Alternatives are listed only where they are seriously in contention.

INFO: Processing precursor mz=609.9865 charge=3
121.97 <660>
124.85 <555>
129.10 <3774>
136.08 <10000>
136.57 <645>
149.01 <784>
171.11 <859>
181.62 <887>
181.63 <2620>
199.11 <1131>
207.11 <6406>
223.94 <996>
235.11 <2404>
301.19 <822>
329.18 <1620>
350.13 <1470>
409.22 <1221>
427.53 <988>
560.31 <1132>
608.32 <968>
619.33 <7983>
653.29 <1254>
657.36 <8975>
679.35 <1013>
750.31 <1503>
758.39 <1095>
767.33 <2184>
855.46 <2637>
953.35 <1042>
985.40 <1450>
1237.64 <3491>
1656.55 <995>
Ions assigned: 129.10 y(1)-H2O, 136.08 Y immonium, 171.11 PT-CO internal, 199.11 PT internal, 207.11 a(2), 235.11 b(2), 301.19 y(3), 329.18 y(7)++, 350.13 b(3), 560.31 y(6), 619.33 y(13)++, 657.36 y(7), 758.39 y(8), 855.46 y(9), 1237.64 y(13)
Proposed peptide: YADLKPPTSPTPASTGPK 0.90
Modifications: none
Theoretical neutral mass: 1826.9414 Da
Matched intensity: 73%
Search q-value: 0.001
Neutral mass: 1826.938 Da
Specificity: one end was not made by the enzyme

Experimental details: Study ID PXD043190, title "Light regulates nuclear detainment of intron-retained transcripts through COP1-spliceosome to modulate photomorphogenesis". Derived from Arabidopsis thaliana. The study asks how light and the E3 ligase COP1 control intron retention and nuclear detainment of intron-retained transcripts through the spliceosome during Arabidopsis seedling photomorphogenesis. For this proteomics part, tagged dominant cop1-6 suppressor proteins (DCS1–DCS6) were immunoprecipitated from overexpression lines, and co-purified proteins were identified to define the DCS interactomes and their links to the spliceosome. Sample details: genotype: DCS3 overexpression (HA tag); treatment: immunoprecipitation bait DCS3 (HA tag). Digestion: trypsin. Spectra from Orbitrap Fusion, fragmentation method HCD.